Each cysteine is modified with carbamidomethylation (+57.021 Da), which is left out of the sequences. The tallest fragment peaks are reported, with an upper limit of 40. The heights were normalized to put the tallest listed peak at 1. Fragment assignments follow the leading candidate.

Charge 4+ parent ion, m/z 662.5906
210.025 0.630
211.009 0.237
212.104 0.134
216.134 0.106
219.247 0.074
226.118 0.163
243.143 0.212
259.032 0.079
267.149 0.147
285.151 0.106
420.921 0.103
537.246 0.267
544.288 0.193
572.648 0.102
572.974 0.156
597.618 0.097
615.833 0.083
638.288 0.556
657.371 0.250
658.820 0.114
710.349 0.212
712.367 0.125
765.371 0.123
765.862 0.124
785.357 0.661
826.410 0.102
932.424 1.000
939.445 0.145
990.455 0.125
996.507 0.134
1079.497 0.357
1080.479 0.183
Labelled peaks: internal-PN = 212.104, internal-SK = 216.134, internal-NK = 243.143, b3+ = 285.151, y4+ = 537.246, b5+ = 544.288, y14+++ = 597.618, y5+ = 638.288, b6+ = 657.371, b13-NH3++ = 712.367, y6+ = 785.357, y20+++ = 826.410, y7+ = 932.424, y15++ = 939.445, y8+ = 1079.497
Proposed sequence: GLNKMILSKDEPNKFFFTCTTR, 99%
PTMs: only the fixed ones; Chemical formula: C118H187N31O34S2; Monoisotopic mass: 2646.3298 Da; Measured neutral mass: 2646.333 Da

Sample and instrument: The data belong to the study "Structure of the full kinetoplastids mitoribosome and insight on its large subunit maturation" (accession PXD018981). The study's record names Leishmania tarentolae and Trypanosoma cruzi cruzi. Instrument for these spectra: Q Exactive.